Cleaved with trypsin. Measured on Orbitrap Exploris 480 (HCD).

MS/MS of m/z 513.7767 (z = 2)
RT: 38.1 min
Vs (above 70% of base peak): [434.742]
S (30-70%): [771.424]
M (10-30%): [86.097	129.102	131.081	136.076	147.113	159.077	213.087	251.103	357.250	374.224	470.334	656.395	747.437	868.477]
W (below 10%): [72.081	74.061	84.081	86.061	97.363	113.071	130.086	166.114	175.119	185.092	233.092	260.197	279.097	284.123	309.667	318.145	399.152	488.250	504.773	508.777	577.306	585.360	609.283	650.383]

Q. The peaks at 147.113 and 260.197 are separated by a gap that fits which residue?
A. Gap of 113.084 observed, consistent with residue mass 113.084 for leucine or isoleucine (L/I).

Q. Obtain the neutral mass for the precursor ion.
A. Take the m/z, subtract 1.00728, multiply what remains by 2, and you get 1025.539 Da.

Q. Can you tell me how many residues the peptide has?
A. Residue count: 10.

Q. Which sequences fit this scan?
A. GTPDADLPLK, very strong

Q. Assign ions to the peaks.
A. 434.742 -> y8(2+), 771.424 -> y7, 131.081 -> a2, 357.250 -> y3, 868.477 -> y8, 147.113 -> y1, 159.077 -> b2, 656.395 -> y6, 213.087 -> int PD, 86.097 -> immonium L/I, 129.102 -> y1-H2O, 470.334 -> y4, 185.092 -> int PD-CO, 399.152 -> int PDAD, 130.086 -> y1-NH3, 84.081 -> immonium K-NH3, 284.123 -> int PDA, 74.061 -> immonium T, 585.360 -> y5, 504.773 -> precursor-H2O(2+), 609.283 -> int PDADLP, 260.197 -> y2

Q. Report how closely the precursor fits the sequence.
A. theoretical_mz=513.7769; error=-0.5 ppm.

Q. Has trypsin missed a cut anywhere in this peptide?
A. Zero.

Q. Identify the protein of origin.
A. Ornithine carbamoyltransferase (argF, A1B3N7), residues 35 to 44.